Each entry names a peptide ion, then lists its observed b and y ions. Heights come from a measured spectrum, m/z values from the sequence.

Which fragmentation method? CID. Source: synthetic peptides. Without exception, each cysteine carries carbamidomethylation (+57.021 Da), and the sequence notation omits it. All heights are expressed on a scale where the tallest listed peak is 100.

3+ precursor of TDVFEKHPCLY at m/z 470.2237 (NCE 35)
182.081	19	y1
217.082	14	b2
295.165	1	y2
316.150	3	b3
409.205	7	y6(2+)
429.211	2	b7(2+)
455.196	21	y3
463.219	2	b4
547.260	22	y8(2+)
552.249	4	y4
557.753	11	b9(2+)
592.261	3	b5
596.795	100	y9(2+)
614.295	58	b10(2+)
654.308	19	y10(2+)

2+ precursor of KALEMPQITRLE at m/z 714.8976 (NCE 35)
313.223	2	b3
417.246	4	y3
428.748	2	y7(2+)
442.266	5	b4
518.293	9	y4
573.307	18	b5
584.829	10	b10(2+)
631.377	5	y5
641.371	15	b11(2+)
650.850	3	y11(2+)
670.359	1	b6
759.436	3	y6
798.418	2	b7
856.489	100	y7
911.502	5	b8
987.529	34	y8
1012.550	3	b9
1116.572	16	y9
1229.656	16	y10
1300.693	15	y11

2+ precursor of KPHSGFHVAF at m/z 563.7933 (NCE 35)
166.086	3	y1
226.155	20	b2
237.123	5	y2
254.137	1	b5(2+)
327.672	2	b6(2+)
336.192	3	y3
363.214	3	b3
382.690	5	y7(2+)
396.201	16	b7(2+)
445.735	59	b8(2+)
450.246	6	b4
451.219	11	y8(2+)
473.251	15	y4
481.254	100	b9(2+)
499.746	10	y9(2+)
507.267	3	b5
654.336	3	b6
677.341	2	y6
764.373	4	y7
791.395	8	b7
890.463	5	b8
901.432	27	y8
961.500	4	b9
998.484	3	y9

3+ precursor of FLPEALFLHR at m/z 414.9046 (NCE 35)
261.160	13	b2
491.777	100	y8(2+)

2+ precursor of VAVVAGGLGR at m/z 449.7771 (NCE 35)
171.113	21	b2
175.119	2	y1
232.140	9	y2
270.181	34	b3
315.190	1	y7(2+)
345.224	5	y3
364.724	33	y8(2+)
369.250	32	b4
400.243	3	y9(2+)
402.246	20	y4
440.287	44	b5
459.267	100	y5
497.308	14	b6
530.305	77	y6
554.330	4	b7
629.373	53	y7
667.414	8	b8
724.435	2	b9
728.441	31	y8
799.478	2	y9

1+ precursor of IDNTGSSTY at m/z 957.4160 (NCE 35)
343.161	9	b3
370.161	9	y3
444.209	26	b4
457.193	9	y4
501.230	26	b5
514.214	14	y5
588.262	49	b6
615.262	60	y6
675.294	31	b7
729.305	63	y7
776.342	100	b8
844.332	9	y8

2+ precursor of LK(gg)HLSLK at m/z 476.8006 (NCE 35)
147.113	7	y1
260.197	8	y2
299.190	4	y5(2+)
303.690	1	b4(2+)
347.229	40	y3
356.229	24	b2
403.748	4	b6(2+)
420.259	40	y6(2+)
460.313	25	y4
493.288	10	b3
597.372	100	y5
606.372	21	b4
693.404	11	b5
806.488	31	b6
839.510	6	y6

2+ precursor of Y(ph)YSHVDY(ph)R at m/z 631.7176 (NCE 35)
385.155	5	y5(2+)
407.100	3	b2
418.149	100	y2
428.671	13	y6(2+)
494.132	2	b3
510.203	5	y7(2+)
533.176	17	y3
730.260	9	b5
769.303	10	y5
845.287	84	b6
856.335	12	y6
1088.316	2	b7

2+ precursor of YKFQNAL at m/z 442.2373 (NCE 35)
132.102	20	y1
203.139	12	y2
292.166	84	b2
317.182	36	y3
341.171	3	b5(2+)
376.690	77	b6(2+)
567.293	43	b4
592.309	97	y5
681.336	18	b5
720.404	12	y6
752.373	100	b6